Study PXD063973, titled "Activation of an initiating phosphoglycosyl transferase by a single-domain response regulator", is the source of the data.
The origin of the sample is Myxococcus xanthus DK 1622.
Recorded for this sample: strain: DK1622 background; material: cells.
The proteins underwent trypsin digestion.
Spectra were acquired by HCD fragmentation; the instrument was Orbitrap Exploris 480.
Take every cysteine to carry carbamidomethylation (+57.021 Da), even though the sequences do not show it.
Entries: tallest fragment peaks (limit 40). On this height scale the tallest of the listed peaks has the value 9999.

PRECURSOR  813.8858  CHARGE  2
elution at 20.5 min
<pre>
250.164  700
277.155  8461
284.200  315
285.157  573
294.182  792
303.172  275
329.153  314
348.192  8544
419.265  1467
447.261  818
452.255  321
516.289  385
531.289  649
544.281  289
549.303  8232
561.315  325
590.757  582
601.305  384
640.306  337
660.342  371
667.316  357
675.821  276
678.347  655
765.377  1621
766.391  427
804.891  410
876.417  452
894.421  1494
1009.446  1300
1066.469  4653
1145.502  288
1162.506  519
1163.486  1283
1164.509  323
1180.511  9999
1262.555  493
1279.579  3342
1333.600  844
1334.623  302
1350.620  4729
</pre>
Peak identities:
mz,ion
294.182,y2+
452.255,y4+
549.303,y5+
678.347,y6+
765.377,y7+
894.421,y8+
1009.446,y9+
1066.469,y10+
1180.511,y11+
590.757,y11++
1279.579,y12+
1350.620,y13+
277.155,b2+
348.192,b3+
447.261,b4+
1333.600,b13+
531.289,y5-H2O+
660.342,y6-H2O+
876.417,y8-H2O+
1162.506,y11-H2O+
1163.486,y11-NH3+
1262.555,y12-NH3+
544.281,b5-NH3+
419.265,a4+
284.200,LAV internal
285.157,AVN internal
Potential peptides:
1) YLAVNGDESEPGTFK (99%)
Chemical formula: C72H107N17O26; Calculated monoisotopic mass: 1625.7573 Da; Mass error: -0.2 ppm; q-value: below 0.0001; Protein's organism: Myxococcus xanthus; Observed mass: 1625.757 Da